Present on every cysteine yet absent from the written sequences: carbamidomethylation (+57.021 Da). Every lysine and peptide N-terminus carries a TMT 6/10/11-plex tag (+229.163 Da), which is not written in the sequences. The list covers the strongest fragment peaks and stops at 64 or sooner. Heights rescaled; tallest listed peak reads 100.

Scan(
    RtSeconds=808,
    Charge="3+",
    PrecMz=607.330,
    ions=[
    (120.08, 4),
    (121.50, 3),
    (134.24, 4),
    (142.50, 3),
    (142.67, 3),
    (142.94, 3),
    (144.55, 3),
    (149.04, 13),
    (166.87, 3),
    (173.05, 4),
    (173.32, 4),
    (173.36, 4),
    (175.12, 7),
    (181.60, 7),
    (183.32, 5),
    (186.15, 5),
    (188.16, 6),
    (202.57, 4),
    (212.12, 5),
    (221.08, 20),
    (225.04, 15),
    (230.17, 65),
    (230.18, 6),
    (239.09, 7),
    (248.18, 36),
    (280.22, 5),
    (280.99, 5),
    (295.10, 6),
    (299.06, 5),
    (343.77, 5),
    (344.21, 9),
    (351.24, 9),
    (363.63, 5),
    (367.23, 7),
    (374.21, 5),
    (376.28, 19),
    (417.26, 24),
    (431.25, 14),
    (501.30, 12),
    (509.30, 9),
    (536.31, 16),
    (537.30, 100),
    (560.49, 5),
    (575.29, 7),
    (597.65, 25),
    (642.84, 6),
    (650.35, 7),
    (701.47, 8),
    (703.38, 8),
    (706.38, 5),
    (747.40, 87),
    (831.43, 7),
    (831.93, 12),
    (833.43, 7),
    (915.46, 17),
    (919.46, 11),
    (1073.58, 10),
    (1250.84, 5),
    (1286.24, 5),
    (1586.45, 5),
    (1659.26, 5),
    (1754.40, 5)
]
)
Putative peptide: NKCPDPNCK, probability 0.99
Modifications: only the fixed ones
Formula: C68[13C]12H133N18[15N]3O22S2
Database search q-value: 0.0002
Organism: Rattus norvegicus
Interpreted peaks:
m/z 230.17: intact tag
m/z 344.21: b1
m/z 351.24: b2++
m/z 374.21: y4++
m/z 376.28: y1
m/z 431.25: b3++
m/z 536.31: y2
m/z 537.30: b5++
m/z 642.84: b7++
m/z 650.35: y3
m/z 701.47: b2
m/z 747.40: y4
m/z 1073.58: b5

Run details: The biological material was derived from Rattus norvegicus. Conditions of this sample: material: whole brain. The proteins underwent trypsin digestion. Peptides were fragmented with HCD and the spectra were recorded on Orbitrap Fusion.